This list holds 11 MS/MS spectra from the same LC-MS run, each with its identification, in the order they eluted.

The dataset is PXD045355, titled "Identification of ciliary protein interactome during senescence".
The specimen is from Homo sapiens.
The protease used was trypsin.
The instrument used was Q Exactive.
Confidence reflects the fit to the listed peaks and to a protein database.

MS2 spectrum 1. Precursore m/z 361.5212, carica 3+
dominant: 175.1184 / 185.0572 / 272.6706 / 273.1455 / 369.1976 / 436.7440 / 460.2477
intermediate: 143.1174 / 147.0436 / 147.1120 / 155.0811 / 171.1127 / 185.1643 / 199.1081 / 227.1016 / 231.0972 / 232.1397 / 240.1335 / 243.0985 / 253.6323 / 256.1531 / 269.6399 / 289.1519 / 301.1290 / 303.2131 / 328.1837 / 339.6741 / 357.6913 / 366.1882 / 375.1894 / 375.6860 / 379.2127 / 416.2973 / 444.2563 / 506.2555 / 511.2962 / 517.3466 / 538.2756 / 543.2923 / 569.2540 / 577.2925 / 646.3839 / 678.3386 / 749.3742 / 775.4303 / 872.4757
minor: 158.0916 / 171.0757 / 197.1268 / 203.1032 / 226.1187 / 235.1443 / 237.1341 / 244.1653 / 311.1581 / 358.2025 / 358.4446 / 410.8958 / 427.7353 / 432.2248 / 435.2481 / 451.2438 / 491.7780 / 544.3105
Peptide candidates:
* YGLATAHHGR: very high, 99%
Elemental formula: C47H71N17O13 | Explained intensity: 31% | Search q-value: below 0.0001 | Stretches of unproven order: G2-L3
Marked peaks: 158.0916: y1-NH3 | 175.1184: y1 | 232.1397: y2 | 253.6323: y4(2+) | 289.1519: y5(2+) | 339.6741: y6(2+) | 366.1882: y7-H2O(2+) | 369.1976: y3 | 375.1894: y7(2+) | 451.2438: y9-H2O(2+) | 460.2477: y9(2+) | 506.2555: b5 | 577.2925: b6 | 678.3386: y6 | 749.3742: y7

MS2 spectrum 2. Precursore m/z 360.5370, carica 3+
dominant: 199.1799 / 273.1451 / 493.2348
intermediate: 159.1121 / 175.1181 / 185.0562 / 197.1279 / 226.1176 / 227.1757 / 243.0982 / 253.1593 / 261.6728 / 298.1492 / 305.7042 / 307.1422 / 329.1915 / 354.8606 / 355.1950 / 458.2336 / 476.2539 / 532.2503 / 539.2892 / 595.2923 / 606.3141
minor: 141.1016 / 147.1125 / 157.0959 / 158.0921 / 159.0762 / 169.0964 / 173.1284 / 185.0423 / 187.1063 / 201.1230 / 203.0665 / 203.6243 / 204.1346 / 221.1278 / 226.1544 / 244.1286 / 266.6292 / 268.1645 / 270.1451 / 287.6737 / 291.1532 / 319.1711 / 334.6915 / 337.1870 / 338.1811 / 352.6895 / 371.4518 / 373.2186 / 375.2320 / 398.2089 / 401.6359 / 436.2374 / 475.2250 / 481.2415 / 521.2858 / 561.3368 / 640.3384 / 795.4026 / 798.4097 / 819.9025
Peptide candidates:
* KGVSIHEGPR: very high, 99%
Elemental formula: C46H78N16O14 | Explained intensity: 20% | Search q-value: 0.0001 | Stretches of unproven order: G2-V3, S4-I5, G8-P9
Marked peaks: 158.0921: y1-NH3 | 169.0964: b2-NH3 | 175.1181: y1 | 268.1645: b3-NH3 | 298.1492: y5(2+) | 329.1915: y3 | 354.8606: p-NH3(3+) | 355.1950: b4-NH3 | 398.2089: y7(2+) | 458.2336: y4 | 476.2539: y9(2+) | 595.2923: y5 | 795.4026: y7

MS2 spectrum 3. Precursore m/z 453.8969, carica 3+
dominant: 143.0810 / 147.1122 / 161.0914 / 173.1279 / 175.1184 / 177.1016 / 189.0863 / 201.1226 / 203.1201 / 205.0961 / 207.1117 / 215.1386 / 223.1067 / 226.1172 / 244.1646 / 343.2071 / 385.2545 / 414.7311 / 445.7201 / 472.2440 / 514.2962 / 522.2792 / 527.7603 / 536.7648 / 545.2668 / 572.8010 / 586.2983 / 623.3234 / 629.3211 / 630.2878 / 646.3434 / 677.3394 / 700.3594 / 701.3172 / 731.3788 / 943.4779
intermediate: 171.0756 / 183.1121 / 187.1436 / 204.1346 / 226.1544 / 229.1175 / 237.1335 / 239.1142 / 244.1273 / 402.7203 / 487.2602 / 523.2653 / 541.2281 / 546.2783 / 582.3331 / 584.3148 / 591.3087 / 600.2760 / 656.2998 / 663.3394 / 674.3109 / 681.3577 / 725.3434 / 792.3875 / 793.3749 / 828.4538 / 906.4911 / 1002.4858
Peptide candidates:
* STVEDKADEPIR: very high, 99%
Elemental formula: C56H94N16O23 | Explained intensity: 35% | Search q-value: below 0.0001 | Stretches of unproven order: S1-T2, P10-I11
Marked peaks: 161.0914: a2 | 171.0756: b2-H2O | 175.1184: y1 | 189.0863: b2 | 385.2545: y3 | 414.7311: y7(2+) | 472.2440: y8(2+) | 514.2962: y4 | 527.7603: y9-H2O(2+) | 536.7648: y9(2+) | 586.2983: y10(2+) | 629.3211: y5 | 700.3594: y6 | 828.4538: y7 | 943.4779: y8

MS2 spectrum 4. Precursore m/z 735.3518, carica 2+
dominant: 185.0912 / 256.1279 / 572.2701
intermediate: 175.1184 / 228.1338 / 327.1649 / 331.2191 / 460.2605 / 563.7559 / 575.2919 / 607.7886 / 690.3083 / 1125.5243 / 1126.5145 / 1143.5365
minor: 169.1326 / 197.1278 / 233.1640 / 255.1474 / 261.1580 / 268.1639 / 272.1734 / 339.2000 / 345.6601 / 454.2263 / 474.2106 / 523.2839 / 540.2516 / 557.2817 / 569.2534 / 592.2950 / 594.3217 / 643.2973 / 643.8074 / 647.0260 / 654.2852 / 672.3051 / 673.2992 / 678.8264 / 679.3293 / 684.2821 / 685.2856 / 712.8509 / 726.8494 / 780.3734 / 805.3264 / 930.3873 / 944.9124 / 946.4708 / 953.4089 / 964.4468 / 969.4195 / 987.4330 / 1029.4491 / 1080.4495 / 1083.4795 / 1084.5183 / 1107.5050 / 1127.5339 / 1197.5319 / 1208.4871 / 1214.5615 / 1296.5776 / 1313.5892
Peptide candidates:
* (ac)-AAAAPVAADDDERR: very high, 99%
Elemental formula: C59H96N20O24 | Explained intensity: 76% | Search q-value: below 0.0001 | Stretches of unproven order: P5-V6, A8-D9
Marked peaks: 169.1326: internal-PV-CO | 175.1184: y1 | 185.0912: b2 | 197.1278: internal-PV | 228.1338: a3 | 256.1279: b3 | 268.1639: internal-APV | 327.1649: b4 | 331.2191: y2 | 339.2000: internal-AAPV | 454.2263: internal-PVAAD | 460.2605: y3 | 474.2106: y8(2+) | 523.2839: b6 | 557.2817: y4-H2O | 563.7559: y10-NH3(2+) | 569.2534: internal-PVAADD | 572.2701: y10(2+) | 575.2919: y4 | 594.3217: b7 | 607.7886: y11(2+) | 672.3051: y5-H2O | 678.8264: y13(2+) | 679.3293: y13(2+) M+1 | 690.3083: y5 | 930.3873: y8-NH3 | 1029.4491: y9-NH3 | 1125.5243: y10-H2O | 1126.5145: y10-NH3 | 1143.5365: y10 | 1214.5615: y11

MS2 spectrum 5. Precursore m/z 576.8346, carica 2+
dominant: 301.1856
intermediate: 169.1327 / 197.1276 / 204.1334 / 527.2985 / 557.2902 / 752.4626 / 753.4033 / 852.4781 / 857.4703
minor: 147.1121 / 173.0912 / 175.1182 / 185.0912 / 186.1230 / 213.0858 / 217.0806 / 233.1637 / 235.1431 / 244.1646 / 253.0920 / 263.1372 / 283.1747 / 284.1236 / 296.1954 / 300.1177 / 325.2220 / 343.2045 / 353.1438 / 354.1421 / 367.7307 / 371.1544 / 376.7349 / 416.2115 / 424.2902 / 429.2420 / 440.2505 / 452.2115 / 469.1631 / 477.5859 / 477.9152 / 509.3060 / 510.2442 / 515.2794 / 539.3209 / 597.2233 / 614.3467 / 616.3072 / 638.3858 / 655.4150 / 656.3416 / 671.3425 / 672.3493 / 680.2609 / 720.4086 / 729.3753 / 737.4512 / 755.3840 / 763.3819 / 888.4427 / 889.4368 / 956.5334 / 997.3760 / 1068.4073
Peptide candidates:
* VPVKDVVDPGK: very high, 99%
Elemental formula: C52H89N13O16 | Explained intensity: 64% | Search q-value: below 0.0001 | Stretches of unproven order: none
Marked peaks: 147.1121: y1 | 169.1327: a2 | 185.0912: internal-DP-CO | 186.1230: y2-H2O | 197.1276: b2 | 204.1334: y2 | 213.0858: internal-DP | 283.1747: y3-H2O | 296.1954: b3 | 301.1856: y3 | 325.2220: internal-PVK | 416.2115: y4 | 424.2902: b4 | 429.2420: y8(2+) | 440.2505: internal-PVKD | 515.2794: y5 | 527.2985: y10(2+) | 539.3209: b5 | 614.3467: y6 | 638.3858: b6 | 729.3753: y7 | 737.4512: b7 | 852.4781: b8 | 857.4703: y8 | 956.5334: y9
Probable co-eluting peptide: DHTDQTSETAPDASVPPSVKPK, 4+, precursor 577.53. Ions: 244.1646: y2 | 253.0920: b2 | 354.1421: b3 | 469.1631: b4 | 597.2233: b5 | 655.4150: y6 | 752.4626: y7

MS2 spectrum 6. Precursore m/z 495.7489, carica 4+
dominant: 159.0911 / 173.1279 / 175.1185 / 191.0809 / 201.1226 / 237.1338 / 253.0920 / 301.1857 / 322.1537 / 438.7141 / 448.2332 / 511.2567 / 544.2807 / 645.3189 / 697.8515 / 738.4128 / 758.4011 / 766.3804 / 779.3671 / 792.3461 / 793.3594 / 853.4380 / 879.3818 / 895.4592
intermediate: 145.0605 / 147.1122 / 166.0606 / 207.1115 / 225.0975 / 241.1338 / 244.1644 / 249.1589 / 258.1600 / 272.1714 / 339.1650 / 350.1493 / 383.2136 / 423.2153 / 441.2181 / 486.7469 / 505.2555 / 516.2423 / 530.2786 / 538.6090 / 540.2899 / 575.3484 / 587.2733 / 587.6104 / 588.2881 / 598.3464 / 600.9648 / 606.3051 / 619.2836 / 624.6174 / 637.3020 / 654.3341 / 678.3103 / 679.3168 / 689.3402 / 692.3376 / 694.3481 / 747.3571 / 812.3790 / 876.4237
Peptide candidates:
* YWVHSGQQVHLGSAEGPK: very high, 99%
Elemental formula: C89H130N26O26 | Explained intensity: 33% | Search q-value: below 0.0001 | Stretches of unproven order: G6-V9, G12-E15
Marked peaks: 147.1122: y1 | 159.0911: W immonium | 244.1644: y2 | 301.1857: y3 | 322.1537: a2 | 350.1493: b2 | 423.2153: internal-WVH | 448.2332: y9(2+) | 511.2567: y15(3+) | 544.2807: y16(3+) | 606.3051: y17(3+) | 645.3189: y7 | 654.3341: y13(2+) | 689.3402: y14-NH3(2+) | 697.8515: y14(2+) | 758.4011: y8 | 766.3804: y15(2+) | 895.4592: y9

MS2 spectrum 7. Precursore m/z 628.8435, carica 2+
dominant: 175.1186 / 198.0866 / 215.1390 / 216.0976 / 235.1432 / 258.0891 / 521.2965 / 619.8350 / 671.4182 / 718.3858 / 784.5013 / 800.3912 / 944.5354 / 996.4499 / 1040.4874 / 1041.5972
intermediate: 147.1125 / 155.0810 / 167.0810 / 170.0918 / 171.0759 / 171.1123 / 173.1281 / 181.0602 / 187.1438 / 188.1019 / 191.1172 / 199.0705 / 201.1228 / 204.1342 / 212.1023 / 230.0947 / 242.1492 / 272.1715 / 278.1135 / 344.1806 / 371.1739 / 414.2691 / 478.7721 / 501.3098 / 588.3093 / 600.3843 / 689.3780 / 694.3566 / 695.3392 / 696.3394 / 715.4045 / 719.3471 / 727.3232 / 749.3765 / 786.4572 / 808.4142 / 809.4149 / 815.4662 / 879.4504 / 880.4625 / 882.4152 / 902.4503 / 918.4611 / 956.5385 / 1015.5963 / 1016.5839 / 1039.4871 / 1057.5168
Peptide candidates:
* QSPC(cam)IAVQVVR: very high, 98%
Elemental formula: C53H93N17O16S | Explained intensity: 38% | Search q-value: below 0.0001 | Stretches of unproven order: Q1-S2, Q8-V10
Marked peaks: 175.1186: y1 | 188.1019: a2 | 198.0866: b2-H2O | 199.0705: b2-NH3 | 216.0976: b2 | 371.1739: internal-PC(cam)I | 501.3098: y4 | 521.2965: y9(2+) | 600.3843: y5 | 619.8350: p-H2O(2+) | 671.4182: y6 | 784.5013: y7 | 944.5354: y8 | 1041.5972: y9
Probable co-eluting peptide: VYNYMNAVER, 2+, precursor 629.80. Ions: 588.3093: y5 | 719.3471: y6 | 882.4152: y7 | 996.4499: y8

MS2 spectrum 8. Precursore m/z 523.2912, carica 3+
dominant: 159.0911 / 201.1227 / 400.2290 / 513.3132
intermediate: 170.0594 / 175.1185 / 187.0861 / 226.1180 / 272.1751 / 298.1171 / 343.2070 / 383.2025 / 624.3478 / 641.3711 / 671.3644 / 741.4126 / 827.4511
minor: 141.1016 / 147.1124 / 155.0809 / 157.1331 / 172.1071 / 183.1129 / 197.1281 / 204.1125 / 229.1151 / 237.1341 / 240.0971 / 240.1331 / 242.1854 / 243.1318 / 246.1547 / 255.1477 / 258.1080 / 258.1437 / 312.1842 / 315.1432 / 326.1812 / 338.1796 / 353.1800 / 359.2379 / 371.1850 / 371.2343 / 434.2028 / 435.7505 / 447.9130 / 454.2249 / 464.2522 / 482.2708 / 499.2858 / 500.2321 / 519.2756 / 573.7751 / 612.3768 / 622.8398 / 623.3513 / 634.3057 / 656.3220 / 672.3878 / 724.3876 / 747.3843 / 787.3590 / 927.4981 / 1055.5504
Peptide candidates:
* LKEQLEWQLGPAR: very high, 99%
Elemental formula: C71H114N20O20 | Explained intensity: 65% | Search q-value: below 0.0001 | Stretches of unproven order: L1-K2, E3-Q4, L5-E6
Marked peaks: 155.0809: internal-GP | 159.0911: W immonium | 172.1071: y3(2+) | 175.1185: y1 | 226.1180: internal-GPA | 240.0971: internal-EQ-H2O | 240.1331: internal-KE-H2O | 242.1854: b2 | 243.1318: internal-LE | 246.1547: y2 | 258.1080: internal-EQ | 258.1437: internal-KE | 315.1432: internal-WQ | 326.1812: y3-NH3 | 343.2070: y3 | 383.2025: y4-NH3 | 400.2290: y4 | 464.2522: b7(2+) | 499.2858: b4 | 500.2321: internal-EQLE | 513.3132: y5 | 519.2756: b8-H2O(2+) | 624.3478: y6-NH3 | 641.3711: y6 | 724.3876: b6-NH3 | 741.4126: b6 | 827.4511: y7 | 927.4981: b7 | 1055.5504: b8

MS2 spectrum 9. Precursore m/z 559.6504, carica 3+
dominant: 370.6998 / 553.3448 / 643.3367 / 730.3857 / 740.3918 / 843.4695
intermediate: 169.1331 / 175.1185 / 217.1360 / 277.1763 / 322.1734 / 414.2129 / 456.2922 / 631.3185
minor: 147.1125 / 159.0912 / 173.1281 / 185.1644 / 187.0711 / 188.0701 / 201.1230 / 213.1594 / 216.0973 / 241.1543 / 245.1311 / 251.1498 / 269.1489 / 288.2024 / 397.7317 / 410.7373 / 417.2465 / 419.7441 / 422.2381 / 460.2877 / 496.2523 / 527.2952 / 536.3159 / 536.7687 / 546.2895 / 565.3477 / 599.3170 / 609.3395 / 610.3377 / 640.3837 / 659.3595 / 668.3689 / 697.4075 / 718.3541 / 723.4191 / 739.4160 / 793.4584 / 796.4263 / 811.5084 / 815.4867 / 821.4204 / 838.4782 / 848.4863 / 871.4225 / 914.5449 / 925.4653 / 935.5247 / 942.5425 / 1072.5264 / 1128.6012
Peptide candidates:
* LYHILTPVPPEELR: very high, 99%
Elemental formula: C79H125N19O21 | Explained intensity: 34% | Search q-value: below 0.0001 | Stretches of unproven order: L1-H3, T6-P7
Marked peaks: 175.1185: y1 | 288.2024: y2 | 322.1734: y5(2+) | 370.6998: y6(2+) | 410.7373: b7-H2O(2+) | 414.2129: b3 | 417.2465: y3 | 419.7441: b7(2+) | 527.2952: b4 | 546.2895: y4 | 640.3837: b5 | 643.3367: y5 | 723.4191: b6-H2O | 740.3918: y6 | 838.4782: b7

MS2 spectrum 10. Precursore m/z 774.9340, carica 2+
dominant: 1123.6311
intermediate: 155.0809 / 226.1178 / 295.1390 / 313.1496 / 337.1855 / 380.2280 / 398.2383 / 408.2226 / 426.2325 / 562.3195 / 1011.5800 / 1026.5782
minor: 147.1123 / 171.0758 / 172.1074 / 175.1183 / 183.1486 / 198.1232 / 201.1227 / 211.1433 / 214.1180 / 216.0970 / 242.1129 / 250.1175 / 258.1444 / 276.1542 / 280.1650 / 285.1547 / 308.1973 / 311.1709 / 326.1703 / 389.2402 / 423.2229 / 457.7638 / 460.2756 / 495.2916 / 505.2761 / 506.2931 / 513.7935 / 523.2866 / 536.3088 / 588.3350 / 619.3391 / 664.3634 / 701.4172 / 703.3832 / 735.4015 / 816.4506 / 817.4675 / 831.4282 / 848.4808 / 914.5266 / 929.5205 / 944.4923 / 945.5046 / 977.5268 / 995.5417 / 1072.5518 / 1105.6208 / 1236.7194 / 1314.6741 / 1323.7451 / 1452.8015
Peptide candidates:
* PGASLPPLDLQALEK: high, 90%
Elemental formula: C70H117N17O22 | Explained intensity: 73% | Stretches of unproven order: P1-G2
Marked peaks: 147.1123: y1 | 155.0809: b2 | 183.1486: internal-LP-CO | 198.1232: a3 | 201.1227: internal-SL | 211.1433: internal-LP | 216.0970: internal-GAS | 226.1178: b3 | 258.1444: y2-H2O | 276.1542: y2 | 285.1547: a4 | 295.1390: b4-H2O | 308.1973: internal-LPP | 313.1496: b4 | 326.1703: internal-PLD | 389.2402: y3 | 398.2383: a5 | 408.2226: b5-H2O | 423.2229: internal-PPLD | 426.2325: b5 | 460.2756: y4 | 495.2916: a6 | 505.2761: b6-H2O | 513.7935: y9(2+) | 523.2866: b6 | 536.3088: internal-PPLDL | 562.3195: y10(2+) | 588.3350: y5 | 664.3634: internal-PPLDLQ | 701.4172: y6 | 816.4506: y7 | 929.5205: y8 | 1026.5782: y9 | 1105.6208: y10-H2O | 1123.6311: y10 | 1236.7194: y11 | 1323.7451: y12

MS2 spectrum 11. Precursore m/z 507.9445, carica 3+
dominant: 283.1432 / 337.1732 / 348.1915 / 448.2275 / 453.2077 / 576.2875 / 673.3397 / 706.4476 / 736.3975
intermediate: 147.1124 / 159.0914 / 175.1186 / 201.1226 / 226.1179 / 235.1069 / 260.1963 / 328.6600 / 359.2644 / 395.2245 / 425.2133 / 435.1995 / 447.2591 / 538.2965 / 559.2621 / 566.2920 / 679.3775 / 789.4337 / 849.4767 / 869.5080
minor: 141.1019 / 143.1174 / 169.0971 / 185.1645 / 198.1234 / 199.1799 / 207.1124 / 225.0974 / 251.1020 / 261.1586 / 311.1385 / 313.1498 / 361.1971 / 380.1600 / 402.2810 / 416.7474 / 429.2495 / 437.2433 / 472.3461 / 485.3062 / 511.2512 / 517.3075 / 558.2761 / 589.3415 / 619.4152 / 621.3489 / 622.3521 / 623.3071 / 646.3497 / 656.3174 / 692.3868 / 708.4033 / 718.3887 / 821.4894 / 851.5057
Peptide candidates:
* DLSHILGIPQSWR: very high, 99%
Elemental formula: C69H108N20O19 | Explained intensity: 56% | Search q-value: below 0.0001 | Stretches of unproven order: D1-H4
Marked peaks: 159.0914: W immonium | 175.1186: y1 | 198.1234: internal-PQ-CO | 201.1226: a2 | 225.0974: internal-SH | 226.1179: internal-PQ | 313.1498: internal-PQS | 328.6600: y5-NH3(2+) | 337.1732: y5(2+) | 361.1971: y2 | 425.2133: a4 | 435.1995: b4-H2O | 448.2275: y3 | 453.2077: b4 | 538.2965: a5 | 558.2761: y4-H2O | 559.2621: y4-NH3 | 566.2920: b5 | 576.2875: y4 | 656.3174: y5-NH3 | 673.3397: y5 | 679.3775: b6 | 708.4033: a7 | 718.3887: b7-H2O | 736.3975: b7 | 821.4894: a8 | 849.4767: b8